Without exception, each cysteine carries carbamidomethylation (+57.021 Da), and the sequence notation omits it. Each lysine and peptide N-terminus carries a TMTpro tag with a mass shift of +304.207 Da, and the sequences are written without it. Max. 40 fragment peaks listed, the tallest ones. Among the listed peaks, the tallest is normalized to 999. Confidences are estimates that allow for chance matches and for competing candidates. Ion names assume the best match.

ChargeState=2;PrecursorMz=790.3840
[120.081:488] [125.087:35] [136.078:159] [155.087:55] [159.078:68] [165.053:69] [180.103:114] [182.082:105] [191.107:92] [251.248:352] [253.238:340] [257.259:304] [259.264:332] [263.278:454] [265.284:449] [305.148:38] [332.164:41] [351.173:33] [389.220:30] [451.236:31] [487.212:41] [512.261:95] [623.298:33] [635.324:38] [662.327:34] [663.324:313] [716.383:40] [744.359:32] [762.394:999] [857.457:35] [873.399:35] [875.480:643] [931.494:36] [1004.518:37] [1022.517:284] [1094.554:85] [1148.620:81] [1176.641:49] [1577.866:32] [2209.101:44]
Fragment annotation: 182.082 -> y1 +Y | 487.212 -> y4 +FAS | 663.324 -> b3 +DNE | 762.394 -> b4 +V | 875.480 -> b5 +L | 1022.517 -> b6 +M(ox) | 857.457 -> b5-18 | 1004.518 -> b6-18 | 635.324 -> a3 | 159.078 -> int. AS | 332.164 -> int. LM(ox)A | 120.081 -> imm. F | 136.078 -> imm. Y
What it could be:
- DNEVLM(ox)AFASY, confident, 99%
PTMs: oxidation on M6 | Error: -1.6 ppm | Cleavages seen: 6 of 10 | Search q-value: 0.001

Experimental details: Sampled organism(s): Cricetulus griseus. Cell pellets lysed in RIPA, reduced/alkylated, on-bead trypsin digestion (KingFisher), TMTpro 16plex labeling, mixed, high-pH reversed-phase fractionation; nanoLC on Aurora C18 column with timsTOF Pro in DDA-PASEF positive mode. Conditions of this sample: run type: fraction series; strain: CHO-K1 GS; material: cells; extract: tryptic peptides, high pH reversed-phase fraction; fraction: fraction 2. The proteins underwent trypsin digestion. The experiment used timsTOF Pro as its mass spectrometer.